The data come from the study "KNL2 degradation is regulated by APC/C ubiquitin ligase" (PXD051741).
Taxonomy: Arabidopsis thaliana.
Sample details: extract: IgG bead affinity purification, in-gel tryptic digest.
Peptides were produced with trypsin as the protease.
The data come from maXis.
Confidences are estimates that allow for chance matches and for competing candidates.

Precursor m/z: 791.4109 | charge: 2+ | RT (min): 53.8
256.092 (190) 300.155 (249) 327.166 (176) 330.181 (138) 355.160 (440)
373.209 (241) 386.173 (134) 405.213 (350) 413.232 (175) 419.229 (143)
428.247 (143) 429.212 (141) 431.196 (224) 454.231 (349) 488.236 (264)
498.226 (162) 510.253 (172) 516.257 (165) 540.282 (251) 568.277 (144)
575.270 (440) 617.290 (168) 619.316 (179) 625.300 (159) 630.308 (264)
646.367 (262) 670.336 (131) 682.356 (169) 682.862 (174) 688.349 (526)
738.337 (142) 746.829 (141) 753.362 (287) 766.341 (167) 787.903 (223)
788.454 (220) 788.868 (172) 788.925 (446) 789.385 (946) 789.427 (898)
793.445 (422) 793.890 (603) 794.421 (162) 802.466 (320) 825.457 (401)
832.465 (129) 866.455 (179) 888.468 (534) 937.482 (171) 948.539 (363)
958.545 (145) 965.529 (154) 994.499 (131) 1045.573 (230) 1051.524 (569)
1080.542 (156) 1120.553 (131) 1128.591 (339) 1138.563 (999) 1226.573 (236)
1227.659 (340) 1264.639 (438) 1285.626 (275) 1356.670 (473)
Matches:
* [+26.0157]-DGGVVYYGPISSTIK: 0.40
Precursor neutral mass: 1580.807 Da
Explained peaks: 256.092 b3 | 327.166 a4 | 355.160 b4 | 454.231 b5 | 617.290 b6 | 802.466 y8 | 965.529 y9 | 1128.591 y10 | 1227.659 y11